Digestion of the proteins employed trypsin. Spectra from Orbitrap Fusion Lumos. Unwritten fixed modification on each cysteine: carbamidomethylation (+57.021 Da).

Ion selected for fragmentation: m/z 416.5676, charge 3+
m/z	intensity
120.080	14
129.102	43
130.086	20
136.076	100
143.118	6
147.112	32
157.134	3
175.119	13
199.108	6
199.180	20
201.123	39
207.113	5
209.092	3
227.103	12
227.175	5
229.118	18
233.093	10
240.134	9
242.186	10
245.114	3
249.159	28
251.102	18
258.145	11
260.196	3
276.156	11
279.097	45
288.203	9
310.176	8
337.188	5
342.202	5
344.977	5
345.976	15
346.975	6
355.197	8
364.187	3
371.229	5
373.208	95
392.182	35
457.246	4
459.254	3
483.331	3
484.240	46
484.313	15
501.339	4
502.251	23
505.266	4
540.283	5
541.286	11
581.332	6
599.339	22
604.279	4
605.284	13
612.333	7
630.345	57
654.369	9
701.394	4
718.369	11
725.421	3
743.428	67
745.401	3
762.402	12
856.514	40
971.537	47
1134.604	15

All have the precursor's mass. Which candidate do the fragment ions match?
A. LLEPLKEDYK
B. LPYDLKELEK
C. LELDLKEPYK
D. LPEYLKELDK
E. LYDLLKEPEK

E. How many b and y ions does each candidate match? 4 for A, 3 for B, 3 for C, 2 for D and 11 for E.

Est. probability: 0.99
Matched peaks: 136.076 immonium Y; 373.208 y3; 743.428 y6; 630.345 y5; 971.537 y8; 484.240 y4-H2O; 279.097 internal YD; 129.102 y1-H2O; 856.514 y7; 201.123 internal DL-CO; 392.182 b3; 147.112 y1; 249.159 a2; 502.251 y4; 130.086 y1-NH3; 199.180 internal LL-CO; 229.118 internal DL; 251.102 internal YD-CO; 1134.604 y9; 484.313 internal LLKE; 227.103 internal EP; 258.145 y2-H2O; 276.156 y2; 242.186 internal LK; 355.197 y3-H2O; 612.333 y5-H2O; 199.108 internal EP-CO; 342.202 internal DLL; 371.229 internal LKE; 227.175 internal LL; 505.266 b4; 725.421 y6-H2O; 364.187 a3; 209.092 internal EP-H2O